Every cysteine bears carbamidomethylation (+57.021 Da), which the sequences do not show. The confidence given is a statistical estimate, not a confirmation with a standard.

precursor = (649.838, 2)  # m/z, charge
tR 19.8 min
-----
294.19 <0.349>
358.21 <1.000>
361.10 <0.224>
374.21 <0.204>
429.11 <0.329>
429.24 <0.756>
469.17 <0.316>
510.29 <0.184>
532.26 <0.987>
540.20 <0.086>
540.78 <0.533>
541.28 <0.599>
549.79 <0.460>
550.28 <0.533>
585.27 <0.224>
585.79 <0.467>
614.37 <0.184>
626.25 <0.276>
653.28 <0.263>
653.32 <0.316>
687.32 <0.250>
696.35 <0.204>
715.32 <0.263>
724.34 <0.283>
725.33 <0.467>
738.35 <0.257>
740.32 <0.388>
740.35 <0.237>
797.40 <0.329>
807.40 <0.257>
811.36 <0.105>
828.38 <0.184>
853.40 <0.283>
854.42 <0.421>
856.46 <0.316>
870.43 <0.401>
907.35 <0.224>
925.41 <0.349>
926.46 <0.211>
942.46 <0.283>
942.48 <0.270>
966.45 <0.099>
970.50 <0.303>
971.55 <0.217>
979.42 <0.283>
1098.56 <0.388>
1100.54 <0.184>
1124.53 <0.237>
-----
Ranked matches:
- SIQDQNAIAPGGK (fairly confident)
Elemental formula: C54H91N17O20 | Calculated mass: 1297.6626 Da | Explained intensity: 35% | Neutral mass: 1297.661 Da
What each peak is:
  358.21 y4
  429.24 y5
  540.78 y11-H2O^2
  541.28 y11-NH3^2
  549.79 y11^2
  550.28 y11^2 iso1
  740.32 b7-NH3
  853.40 b8-NH3
  870.43 b8
  970.50 y10
  1098.56 y11

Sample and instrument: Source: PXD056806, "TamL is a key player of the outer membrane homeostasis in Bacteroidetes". The sample under study is from Flavobacterium johnsoniae. Digest: trypsin. Instrument | timsTOF Pro.